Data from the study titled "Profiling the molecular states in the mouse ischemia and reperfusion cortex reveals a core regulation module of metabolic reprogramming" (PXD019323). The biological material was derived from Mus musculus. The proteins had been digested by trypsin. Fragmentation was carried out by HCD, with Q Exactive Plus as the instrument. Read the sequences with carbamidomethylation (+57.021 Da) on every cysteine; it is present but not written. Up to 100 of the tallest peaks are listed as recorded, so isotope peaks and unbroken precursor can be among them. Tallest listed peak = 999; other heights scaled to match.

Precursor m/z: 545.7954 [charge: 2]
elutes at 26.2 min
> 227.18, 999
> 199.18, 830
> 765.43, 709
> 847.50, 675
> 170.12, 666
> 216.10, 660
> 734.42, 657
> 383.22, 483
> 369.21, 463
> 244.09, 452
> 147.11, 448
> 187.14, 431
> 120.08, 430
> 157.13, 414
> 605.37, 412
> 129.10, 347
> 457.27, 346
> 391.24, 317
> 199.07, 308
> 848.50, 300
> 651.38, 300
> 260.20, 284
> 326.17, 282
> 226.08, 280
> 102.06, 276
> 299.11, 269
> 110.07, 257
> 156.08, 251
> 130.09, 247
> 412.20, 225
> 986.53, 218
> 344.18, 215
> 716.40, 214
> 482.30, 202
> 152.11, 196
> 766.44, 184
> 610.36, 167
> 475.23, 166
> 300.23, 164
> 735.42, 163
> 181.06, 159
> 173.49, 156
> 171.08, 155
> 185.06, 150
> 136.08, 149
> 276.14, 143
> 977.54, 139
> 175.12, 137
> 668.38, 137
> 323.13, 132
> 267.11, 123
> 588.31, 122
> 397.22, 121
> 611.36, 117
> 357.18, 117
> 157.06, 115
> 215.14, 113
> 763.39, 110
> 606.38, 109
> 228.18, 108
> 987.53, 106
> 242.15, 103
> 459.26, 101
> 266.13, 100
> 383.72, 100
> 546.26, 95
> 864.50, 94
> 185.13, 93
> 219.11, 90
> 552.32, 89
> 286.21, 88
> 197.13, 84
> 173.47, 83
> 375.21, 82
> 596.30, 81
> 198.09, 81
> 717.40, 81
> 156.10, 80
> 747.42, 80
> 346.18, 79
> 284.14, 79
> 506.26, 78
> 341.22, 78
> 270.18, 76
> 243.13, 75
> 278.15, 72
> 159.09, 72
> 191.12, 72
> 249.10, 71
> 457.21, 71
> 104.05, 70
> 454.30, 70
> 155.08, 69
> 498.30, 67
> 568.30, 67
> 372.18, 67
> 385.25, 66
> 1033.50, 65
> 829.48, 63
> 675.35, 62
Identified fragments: 147.11 y1 +K | 260.20 y2 +L | 391.24 y3 +M | 605.37 y4 +K[hydroxyisobutyryl] | 734.42 y5 +E | 847.50 y6 +L | 244.09 b2 +NE | 357.18 b3 +L | 129.10 y1-H2O | 130.09 y1-NH3 | 716.40 y5-H2O | 829.48 y6-H2O | 226.08 b2-H2O | 216.10 a2 | 457.21 internal-EK[hydroxyisobutyryl]M-H2O | 457.27 internal-LEK[hydroxyisobutyryl] | 459.26 internal-K[hydroxyisobutyryl]ML | 475.23 internal-EK[hydroxyisobutyryl]M | 588.31 internal-LEK[hydroxyisobutyryl]M | 102.06 Imm-E | 104.05 Imm-M | 606.38 y4 isotope | 717.40 y5-H2O isotope | 735.42 y5 isotope | 848.50 y6 isotope
Leading candidate: NELEK[hydroxyisobutyryl]MLK
Match confidence: 0.90
Other candidates: n/a
Modified residues: hydroxyisobutyrylation on K5
Chemical formula: C47H83N11O16S
Calculated monoisotopic mass: 1089.5740 Da
Error: +2.1 ppm
Share of listed intensity explained: 34%
Bond coverage: 6 of 7
Measured neutral mass: 1089.576 Da